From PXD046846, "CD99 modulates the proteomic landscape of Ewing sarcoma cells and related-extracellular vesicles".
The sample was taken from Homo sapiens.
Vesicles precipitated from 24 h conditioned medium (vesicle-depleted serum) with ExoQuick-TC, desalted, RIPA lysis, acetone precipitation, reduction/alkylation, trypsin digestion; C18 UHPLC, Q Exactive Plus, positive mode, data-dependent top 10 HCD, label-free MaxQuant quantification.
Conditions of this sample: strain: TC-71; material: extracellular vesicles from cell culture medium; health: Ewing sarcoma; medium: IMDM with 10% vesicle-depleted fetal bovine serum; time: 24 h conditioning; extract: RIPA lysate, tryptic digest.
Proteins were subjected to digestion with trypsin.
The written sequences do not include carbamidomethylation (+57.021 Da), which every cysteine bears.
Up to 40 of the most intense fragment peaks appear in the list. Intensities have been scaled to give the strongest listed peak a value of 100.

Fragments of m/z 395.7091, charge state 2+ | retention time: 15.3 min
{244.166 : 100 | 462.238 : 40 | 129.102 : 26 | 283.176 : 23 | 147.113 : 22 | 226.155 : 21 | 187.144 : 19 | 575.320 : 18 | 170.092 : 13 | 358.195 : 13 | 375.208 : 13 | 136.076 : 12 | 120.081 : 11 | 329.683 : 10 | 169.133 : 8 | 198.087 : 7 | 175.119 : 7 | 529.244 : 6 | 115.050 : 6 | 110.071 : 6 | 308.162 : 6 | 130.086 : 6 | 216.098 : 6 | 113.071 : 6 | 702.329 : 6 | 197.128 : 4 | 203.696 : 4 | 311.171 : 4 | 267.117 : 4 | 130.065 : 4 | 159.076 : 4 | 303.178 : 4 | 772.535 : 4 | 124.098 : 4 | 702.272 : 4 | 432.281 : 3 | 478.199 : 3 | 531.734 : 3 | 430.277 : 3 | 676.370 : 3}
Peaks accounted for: 147.113 -> y1, 244.166 -> y2, 375.208 -> y3, 462.238 -> y4, 575.320 -> y5, 676.370 -> y6, 115.050 -> b2, 216.098 -> b3, 129.102 -> y1-H2O, 130.086 -> y1-NH3, 226.155 -> y2-H2O, 329.683 -> y6-H2O++, 358.195 -> y7-H2O++, 198.087 -> b3-H2O, 311.171 -> b4-H2O, 529.244 -> b6-H2O, 159.076 -> GT internal
Proposed peptides: {"GGTLSMPK": 0.99}
Modifications: none
Molecular formula: C33H59N9O11S
Precursor error: -2.3 ppm
Bond coverage: 6 of 7
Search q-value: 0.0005
Organism: Homo sapiens
Order not shown by the fragments: none